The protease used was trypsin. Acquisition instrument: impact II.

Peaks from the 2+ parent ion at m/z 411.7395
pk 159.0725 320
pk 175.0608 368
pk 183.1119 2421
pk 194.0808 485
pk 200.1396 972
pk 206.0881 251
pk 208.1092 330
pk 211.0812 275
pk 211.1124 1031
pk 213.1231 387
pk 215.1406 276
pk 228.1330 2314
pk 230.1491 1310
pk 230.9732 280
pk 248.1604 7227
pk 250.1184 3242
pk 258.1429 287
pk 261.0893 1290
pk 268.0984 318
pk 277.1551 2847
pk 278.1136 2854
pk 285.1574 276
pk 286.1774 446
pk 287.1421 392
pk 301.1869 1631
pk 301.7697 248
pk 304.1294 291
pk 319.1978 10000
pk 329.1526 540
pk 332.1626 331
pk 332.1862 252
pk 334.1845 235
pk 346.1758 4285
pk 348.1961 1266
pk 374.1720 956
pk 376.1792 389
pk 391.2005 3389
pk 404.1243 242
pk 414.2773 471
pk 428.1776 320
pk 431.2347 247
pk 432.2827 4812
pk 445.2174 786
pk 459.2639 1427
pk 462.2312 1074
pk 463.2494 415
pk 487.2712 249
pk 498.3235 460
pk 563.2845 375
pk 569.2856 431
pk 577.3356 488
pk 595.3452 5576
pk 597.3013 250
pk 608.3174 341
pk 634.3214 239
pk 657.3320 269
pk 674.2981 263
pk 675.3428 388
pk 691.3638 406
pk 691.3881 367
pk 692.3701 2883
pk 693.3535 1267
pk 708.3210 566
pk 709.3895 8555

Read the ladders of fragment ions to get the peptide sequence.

The precursor sits at m/z 411.7395 with charge 2+, so the neutral mass is 821.464 Da.

y series, C-terminal end first, starting from the mass of water plus a proton (19.018):
y2 248.1604: +229.1426 = possibly K + T (order not shown)
y3 319.1978: +71.0374 = A
y4 432.2827: +113.0849 = L/I
y5 595.3452: +163.0625 = Y
y6 709.3895: +114.0443 = N
Gap from the last y ion to MH+: 113.08 = L/I

b series, reading in from the N-terminus, initial value a proton (1.007):
b2 228.1330: +227.1257 = possibly A + R, or L/I + N, or Q + V (order not shown)
b3 391.2005: +163.0675 = Y

Reading, N- to C-terminus: LNYLA<229.1426> (unresolved stretches are given as masses). Read L as L or I.

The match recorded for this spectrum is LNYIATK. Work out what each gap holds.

229.1426: TK, 229.143 by calculation
Whole peptide: calculated 821.465 Da, measured 821.464.

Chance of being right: 99%
Labelled peaks:
a2 200.1396
b2 228.1330
y2-H2O 230.1491
y2 248.1604
int. NY-CO 250.1184
int. YI 277.1551
int. NY 278.1136
int. IAT 286.1774
y3-H2O 301.1869
y3 319.1978
b3-NH3 374.1720
b3 391.2005
y4 432.2827
int. NYIA 462.2312
y5-H2O 577.3356
y5 595.3452
y6-NH3 692.3701
y6 709.3895